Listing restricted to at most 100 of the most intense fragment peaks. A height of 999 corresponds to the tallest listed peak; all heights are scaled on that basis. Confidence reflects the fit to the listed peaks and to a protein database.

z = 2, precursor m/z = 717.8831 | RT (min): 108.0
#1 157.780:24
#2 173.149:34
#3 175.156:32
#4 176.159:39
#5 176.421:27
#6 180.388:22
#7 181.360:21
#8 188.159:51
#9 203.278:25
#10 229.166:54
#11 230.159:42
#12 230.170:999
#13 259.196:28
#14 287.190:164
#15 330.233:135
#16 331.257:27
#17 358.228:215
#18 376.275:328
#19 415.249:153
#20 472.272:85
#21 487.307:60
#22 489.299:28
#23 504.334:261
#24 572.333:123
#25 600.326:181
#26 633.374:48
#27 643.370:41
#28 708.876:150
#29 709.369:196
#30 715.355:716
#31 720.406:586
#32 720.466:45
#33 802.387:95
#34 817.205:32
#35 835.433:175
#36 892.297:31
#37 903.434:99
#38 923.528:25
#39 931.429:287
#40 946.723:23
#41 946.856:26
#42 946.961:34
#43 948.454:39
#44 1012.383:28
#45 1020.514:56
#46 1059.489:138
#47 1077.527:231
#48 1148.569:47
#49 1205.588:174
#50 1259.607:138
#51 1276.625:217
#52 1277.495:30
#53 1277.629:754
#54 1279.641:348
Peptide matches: {"(+229.16)-GAGGQDSEQK(+229.16)": "99%"}
Modified residues: a TMT 6/10/11-plex tag on the N-terminus and a TMT 6/10/11-plex tag on K10
Molecular formula: C53[13C]8H101N15[15N]2O22
Share of listed intensity explained: 70%
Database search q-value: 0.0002
Species: Chlamydomonas reinhardtii
Neutral mass: 1433.752 Da
Residues the ladder does not order: none
Fragment matches: 376.275 = y1; 504.334 = y2; 633.374 = y3; 720.406 = y4; 835.433 = y5; 1020.514 = y7; 1077.527 = y8; 1148.569 = y9; 287.190 = b1; 358.228 = b2; 415.249 = b3; 472.272 = b4; 600.326 = b5; 715.355 = b6; 802.387 = b7; 931.429 = b8; 1059.489 = b9; 487.307 = y2-NH3; 259.196 = a1; 330.233 = a2; 572.333 = a5; 903.434 = a8; 708.876 = precursor-H2O++; 709.369 = precursor-NH3++; 230.170 = intact tag

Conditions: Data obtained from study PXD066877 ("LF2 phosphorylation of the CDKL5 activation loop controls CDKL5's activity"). Species of origin: Chlamydomonas reinhardtii. Experimental condition: method: TMT 6-plex, Q Exactive Plus. The protease used was trypsin. Fragmentation = HCD.